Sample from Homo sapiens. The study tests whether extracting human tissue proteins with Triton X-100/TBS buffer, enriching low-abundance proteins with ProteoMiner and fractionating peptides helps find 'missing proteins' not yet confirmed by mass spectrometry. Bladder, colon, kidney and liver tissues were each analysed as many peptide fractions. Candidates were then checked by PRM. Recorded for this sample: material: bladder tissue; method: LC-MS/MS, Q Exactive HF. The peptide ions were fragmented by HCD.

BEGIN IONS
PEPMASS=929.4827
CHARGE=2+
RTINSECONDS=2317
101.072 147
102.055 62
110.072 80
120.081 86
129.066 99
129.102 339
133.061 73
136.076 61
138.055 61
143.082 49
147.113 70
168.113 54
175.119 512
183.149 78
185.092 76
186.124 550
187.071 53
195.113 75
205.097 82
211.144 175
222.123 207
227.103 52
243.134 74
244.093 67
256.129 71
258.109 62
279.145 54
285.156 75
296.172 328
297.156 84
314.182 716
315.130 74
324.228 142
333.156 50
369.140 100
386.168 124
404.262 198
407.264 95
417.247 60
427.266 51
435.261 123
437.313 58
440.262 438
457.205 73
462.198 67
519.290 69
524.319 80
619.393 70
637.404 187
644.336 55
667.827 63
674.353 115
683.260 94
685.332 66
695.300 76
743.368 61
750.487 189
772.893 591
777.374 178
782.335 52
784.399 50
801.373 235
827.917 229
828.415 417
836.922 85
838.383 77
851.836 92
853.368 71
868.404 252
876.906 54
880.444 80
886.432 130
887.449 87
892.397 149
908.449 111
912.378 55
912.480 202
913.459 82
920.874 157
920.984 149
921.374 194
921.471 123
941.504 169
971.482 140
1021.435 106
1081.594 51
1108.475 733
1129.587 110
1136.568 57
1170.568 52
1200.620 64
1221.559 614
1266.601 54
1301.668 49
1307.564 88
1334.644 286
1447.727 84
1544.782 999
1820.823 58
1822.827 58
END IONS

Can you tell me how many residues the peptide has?
Residue count: 16.

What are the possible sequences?
  GKQPLLLSEDEEDTKR (confident)

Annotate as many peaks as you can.
immonium Q 101.072 | immonium E 102.055 | b2-H2O 168.113 | y1 175.119 | int(PL-CO) 183.149 | b2 186.124 | int(PL) 211.144 | b3-H2O 296.172 | b3-NH3 297.156 | b3 314.182 | int(PLL) 324.228 | y3 404.262 | int(PLLL) 437.313 | y4 519.290 | b5 524.319 | b6-H2O 619.393 | b6 637.404 | y11++ 667.827 | b7 750.487 | y13++ 772.893 | y6 777.374 | y14-H2O++ 827.917 | y14-NH3++ 828.415 | y14++ 836.922 | y7 892.397 | y8 1021.435 | b10 1081.594 | y9 1108.475 | y10 1221.559 | y11 1334.644 | y12 1447.727 | y13 1544.782

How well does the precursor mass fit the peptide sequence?
m/z (calc) = 929.4813; error = +1.5 ppm.

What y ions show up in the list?
y1, y3, y4, y6, y7, y8, y9, y10, y11, y12, y13 and y14.

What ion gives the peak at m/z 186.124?
The annotation at m/z 186.124 is b2, which stands for the first 2 residues (GK), charge 1+.